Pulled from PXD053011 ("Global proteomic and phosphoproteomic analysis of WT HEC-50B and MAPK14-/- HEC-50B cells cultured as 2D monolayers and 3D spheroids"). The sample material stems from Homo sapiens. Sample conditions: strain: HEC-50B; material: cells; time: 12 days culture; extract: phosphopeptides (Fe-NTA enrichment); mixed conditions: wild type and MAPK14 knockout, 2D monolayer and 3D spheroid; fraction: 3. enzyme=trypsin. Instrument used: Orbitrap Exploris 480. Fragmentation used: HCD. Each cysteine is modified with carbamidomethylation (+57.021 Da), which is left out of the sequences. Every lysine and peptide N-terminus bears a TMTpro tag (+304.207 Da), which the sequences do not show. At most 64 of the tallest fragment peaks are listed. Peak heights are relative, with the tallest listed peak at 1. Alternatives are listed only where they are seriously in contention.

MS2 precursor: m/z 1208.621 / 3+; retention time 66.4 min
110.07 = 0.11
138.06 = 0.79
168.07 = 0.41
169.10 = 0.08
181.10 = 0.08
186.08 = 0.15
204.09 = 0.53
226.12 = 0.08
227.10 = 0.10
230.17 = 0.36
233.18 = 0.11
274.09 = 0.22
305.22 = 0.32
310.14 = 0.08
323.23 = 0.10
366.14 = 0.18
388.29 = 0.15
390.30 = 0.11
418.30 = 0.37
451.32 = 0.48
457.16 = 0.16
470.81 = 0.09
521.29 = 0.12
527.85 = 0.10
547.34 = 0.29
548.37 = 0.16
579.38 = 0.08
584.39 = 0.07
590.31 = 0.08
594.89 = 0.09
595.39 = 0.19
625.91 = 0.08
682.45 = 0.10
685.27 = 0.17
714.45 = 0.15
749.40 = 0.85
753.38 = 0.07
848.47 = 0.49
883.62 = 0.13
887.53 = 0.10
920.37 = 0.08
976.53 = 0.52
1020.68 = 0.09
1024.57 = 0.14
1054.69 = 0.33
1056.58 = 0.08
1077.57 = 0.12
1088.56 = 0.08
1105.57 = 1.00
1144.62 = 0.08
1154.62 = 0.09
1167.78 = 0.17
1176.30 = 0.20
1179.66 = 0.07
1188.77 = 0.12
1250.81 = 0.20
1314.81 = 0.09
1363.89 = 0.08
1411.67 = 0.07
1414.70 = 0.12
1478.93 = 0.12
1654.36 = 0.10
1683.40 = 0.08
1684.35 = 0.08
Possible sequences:
1. IESDVQEPT(ph)EPEDDLDIM(ox)LGNKK: 0.90
PTMs: phosphorylation on T9 and oxidation on M18
Monoisotopic mass: 3622.8147 Da
Explained intensity: 55%
Backbone bonds with an ion: 13 of 22
Source protein: Eukaryotic translation initiation factor 2 subunit 2 (EIF2S2, P20042)
Observed mass: 3622.841 Da
Stretches of unproven order: S3-D4, P8-E10, P11-D16, G20-N21
Fragment annotation: y1 = 451.32 | y2 = 883.62 | y4 = 1054.69 | y4++ = 527.85 | y5 = 1167.78 | y5++ = 584.39 | y6 = 1314.81 | y7++ = 714.45 | y13++ = 1056.58 | b1 = 418.30 | b2 = 547.34 | b4 = 749.40 | b5 = 848.47 | b6 = 976.53 | b7 = 1105.57 | y6-CH4SO = 1250.81 | y7-CH4SO = 1363.89 | y7-CH4SO++ = 682.45 | y8-CH4SO = 1478.93 | y13-CH4SO++ = 1024.57 | b10-H3PO4 = 1414.70 | a1 = 390.30 | a7 = 1077.57 | EP internal = 227.10 | PEDD internal = 457.16 | PEDDLD internal = 685.27 | whole tag = 305.22